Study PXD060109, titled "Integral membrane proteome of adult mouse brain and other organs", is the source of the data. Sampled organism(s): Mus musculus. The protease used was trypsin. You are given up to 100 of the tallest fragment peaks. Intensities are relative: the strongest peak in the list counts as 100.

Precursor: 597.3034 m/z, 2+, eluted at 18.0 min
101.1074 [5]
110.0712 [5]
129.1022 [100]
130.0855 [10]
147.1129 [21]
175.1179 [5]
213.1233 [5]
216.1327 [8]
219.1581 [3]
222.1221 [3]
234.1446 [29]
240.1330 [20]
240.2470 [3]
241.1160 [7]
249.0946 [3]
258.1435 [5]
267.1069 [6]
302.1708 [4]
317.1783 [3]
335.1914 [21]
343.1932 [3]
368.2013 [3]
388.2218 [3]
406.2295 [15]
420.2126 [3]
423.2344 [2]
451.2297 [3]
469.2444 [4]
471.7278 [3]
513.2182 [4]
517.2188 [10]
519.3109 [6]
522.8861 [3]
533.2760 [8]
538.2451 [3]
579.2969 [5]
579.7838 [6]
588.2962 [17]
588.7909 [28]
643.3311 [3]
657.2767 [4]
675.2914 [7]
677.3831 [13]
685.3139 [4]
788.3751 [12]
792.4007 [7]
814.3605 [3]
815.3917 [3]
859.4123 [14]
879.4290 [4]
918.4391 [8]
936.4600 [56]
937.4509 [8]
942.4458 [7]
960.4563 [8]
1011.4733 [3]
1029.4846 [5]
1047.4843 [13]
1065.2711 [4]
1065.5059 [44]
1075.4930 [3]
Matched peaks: 101.1074 = a1, 129.1022 = y1-H2O, 130.0855 = y1-NH3, 147.1129 = y1, 216.1327 = y2-H2O, 234.1446 = y2, 240.1330 = b2-H2O, 241.1160 = b2-NH3, 258.1435 = b2, 302.1708 = y6-NH3++, 317.1783 = y3-H2O, 335.1914 = y3, 343.1932 = internal-GTLA, 388.2218 = y4-H2O, 406.2295 = y4, 471.7278 = b10-H2O++, 517.2188 = b5, 519.3109 = y5, 588.2962 = precursor-H2O++, 588.7909 = precursor-NH3++, 657.2767 = b7-H2O, 675.2914 = b7, 677.3831 = y7, 788.3751 = b8, 792.4007 = y8, 859.4123 = b9, 879.4290 = y9, 918.4391 = y10-H2O, 936.4600 = y10, 942.4458 = b10-H2O, 960.4563 = b10, 1029.4846 = b11-H2O, 1047.4843 = b11, 1065.5059 = y11
Call: KEGSDGTLATSK - high, 99%
PTMs: none
Calculated monoisotopic mass: 1192.5935 Da
Explained intensity: 83%
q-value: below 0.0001
Protein: Signal recognition particle receptor subunit alpha (Srpra, Q9DBG7)
Residues: 174-185
Protein's organism: Mus musculus
Neutral mass: 1192.592 Da
Residues the ladder does not order: G6-T7